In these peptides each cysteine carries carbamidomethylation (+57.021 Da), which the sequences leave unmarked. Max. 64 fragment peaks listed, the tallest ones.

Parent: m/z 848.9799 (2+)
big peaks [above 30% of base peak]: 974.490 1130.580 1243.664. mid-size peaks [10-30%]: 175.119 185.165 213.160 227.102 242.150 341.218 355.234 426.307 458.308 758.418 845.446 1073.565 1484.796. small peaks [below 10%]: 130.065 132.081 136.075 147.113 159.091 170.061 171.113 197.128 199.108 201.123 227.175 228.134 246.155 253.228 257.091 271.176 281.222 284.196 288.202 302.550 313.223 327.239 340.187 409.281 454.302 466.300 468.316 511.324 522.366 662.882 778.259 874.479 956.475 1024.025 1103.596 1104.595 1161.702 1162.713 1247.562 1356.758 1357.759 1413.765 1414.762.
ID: LVAGLLGVESGQDAVLR
Confidence: likely
Could also be: LVAGLLGVESGQDAVIR (long shot)
The I/L forms fit the peaks equally well.
Observed mass: 1695.945 Da
Peaks accounted for (best match): 171.113 -> int. VA; 175.119 -> y1; 185.165 -> a2; 213.160 -> b2; 227.175 -> int. LL; 228.134 -> int. VAG; 242.150 -> int. AGL; 271.176 -> y2-NH3; 284.196 -> b3; 288.202 -> y2; 313.223 -> a4; 341.218 -> b4; 355.234 -> int. AGLL; 426.307 -> a5; 454.302 -> b5; 458.308 -> y4; 758.418 -> y7; 845.446 -> y8; 956.475 -> y9-H2O; 974.490 -> y9; 1073.565 -> y10; 1130.580 -> y11; 1243.664 -> y12; 1356.758 -> y13; 1357.759 -> y13+i; 1413.765 -> y14; 1414.762 -> y14+i; 1484.796 -> y15

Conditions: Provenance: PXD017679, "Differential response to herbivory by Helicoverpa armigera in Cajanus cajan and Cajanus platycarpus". Origin (species): Cajanus cajan. Recorded for this sample: material: leaf. Peptides were produced with trypsin as the protease. Data acquired on Q Exactive HF.